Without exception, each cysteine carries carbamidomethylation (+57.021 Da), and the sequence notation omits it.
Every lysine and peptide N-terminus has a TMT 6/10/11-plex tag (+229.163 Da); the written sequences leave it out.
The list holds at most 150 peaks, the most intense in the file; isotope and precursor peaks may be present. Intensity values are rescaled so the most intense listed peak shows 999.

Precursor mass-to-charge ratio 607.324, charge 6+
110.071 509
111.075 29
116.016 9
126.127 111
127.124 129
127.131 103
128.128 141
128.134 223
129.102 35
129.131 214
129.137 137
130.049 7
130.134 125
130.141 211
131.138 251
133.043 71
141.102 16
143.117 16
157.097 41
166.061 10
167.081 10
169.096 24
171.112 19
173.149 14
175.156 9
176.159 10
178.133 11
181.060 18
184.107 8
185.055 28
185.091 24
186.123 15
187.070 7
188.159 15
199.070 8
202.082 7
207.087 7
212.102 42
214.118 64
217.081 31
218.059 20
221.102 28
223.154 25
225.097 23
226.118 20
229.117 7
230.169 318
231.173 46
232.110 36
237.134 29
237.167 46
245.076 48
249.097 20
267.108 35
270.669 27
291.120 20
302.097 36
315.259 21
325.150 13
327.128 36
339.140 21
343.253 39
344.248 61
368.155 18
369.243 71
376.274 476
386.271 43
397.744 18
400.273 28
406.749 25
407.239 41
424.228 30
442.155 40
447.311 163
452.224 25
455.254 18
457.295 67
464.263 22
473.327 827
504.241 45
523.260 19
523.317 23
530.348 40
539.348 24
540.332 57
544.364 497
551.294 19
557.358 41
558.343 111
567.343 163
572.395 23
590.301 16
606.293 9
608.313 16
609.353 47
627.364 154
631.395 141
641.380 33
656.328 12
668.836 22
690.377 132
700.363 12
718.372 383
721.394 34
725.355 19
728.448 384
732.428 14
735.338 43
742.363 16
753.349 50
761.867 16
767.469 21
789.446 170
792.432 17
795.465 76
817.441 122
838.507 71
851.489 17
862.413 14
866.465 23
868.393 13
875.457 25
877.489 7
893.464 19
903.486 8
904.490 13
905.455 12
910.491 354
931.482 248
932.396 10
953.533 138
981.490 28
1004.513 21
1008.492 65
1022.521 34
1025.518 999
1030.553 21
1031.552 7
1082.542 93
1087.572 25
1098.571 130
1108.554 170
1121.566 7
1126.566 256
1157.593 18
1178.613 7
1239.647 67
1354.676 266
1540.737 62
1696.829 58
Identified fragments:
- y1 +K, 376.274
- y2 +A, 447.311
- y3 +P, 544.364
- y4 +S, 631.395
- y5 +P, 728.448
- b1 +R, 386.271
- b5, 795.465
- b6 +D, 910.491
- b7 +D, 1025.518
- b8 +T, 1126.566
- b9 +L, 1239.647
- b10 +D, 1354.676
- b11 2+ +E, 742.363
- b12 +G, 1540.737
- b14 +VG, 1696.829
- b15 2+ +L, 905.455
- b3-NH3, 567.343
- b6-NH3, 893.464
- b7-NH3, 1008.492
- b8-H2O, 1108.554
- b10-H2O 2+, 668.836
- b12-H2O 2+, 761.867
- a5, 767.469
- a8, 1098.571
- internal-GV-CO, 129.102
- internal-PA-CO, 141.102
- internal-GL-CO, 143.117
- internal-GV, 157.097
- internal-PS-H2O, 167.081
- internal-PA, 169.096
- internal-GL, 171.112
- internal-PN-CO, 184.107
- internal-PS, 185.091
- internal-EG, 187.070
- internal-DT-H2O, 199.070
- internal-SN, 202.082
- internal-HS-H2O, 207.087
- internal-PN, 212.102
- internal-GVG, 214.118
- internal-DT, 217.081
- internal-HS, 225.097
- internal-LD, 229.117
- internal-VH, 237.134
- internal-DE, 245.076
- internal-EH-H2O, 249.097
- internal-EH, 267.108
- internal-DEG, 302.097
- internal-PND, 327.128
- internal-HSN, 339.140
- internal-TEH, 368.155
- internal-GLVH, 407.239
- internal-PNDD, 442.155
- internal-HSNI, 452.224
- imm. H, 110.071
- tag ion, 230.169
- reporter, 126.127
- reporter, 127.124
- reporter, 127.131
- reporter, 128.128
- reporter, 128.134
- reporter, 129.131
- reporter, 129.137
- reporter, 130.134
- reporter, 130.141
- reporter, 131.138
- imm. H isotope, 111.075
- tag ion isotope, 231.173
First choice: RPTPNDDTLDEGVGLVHSNIATEHIPSPAK
Chance of being right: 90%
Modifications: only the fixed ones
Molecular formula: C152[13C]8H258N42[15N]2O52
Calculated mass: 3637.9106 Da
Explained intensity: 65%
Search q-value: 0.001
Order not fixed by the main ion series: P2-N5, V13-G14, V16-I25

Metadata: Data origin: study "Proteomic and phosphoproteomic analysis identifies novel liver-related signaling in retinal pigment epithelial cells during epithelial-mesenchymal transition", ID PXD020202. This sample is of Homo sapiens origin. Conditions of this sample: strain: hiPSC-derived retinal pigment epithelium (from IMR-90 fibroblast iPSCs); material: cells. The digest was prepared with trypsin. Note that the instrument was Q Exactive. Fragment peaks have been charge-reduced to 1+ wherever their charge could be determined.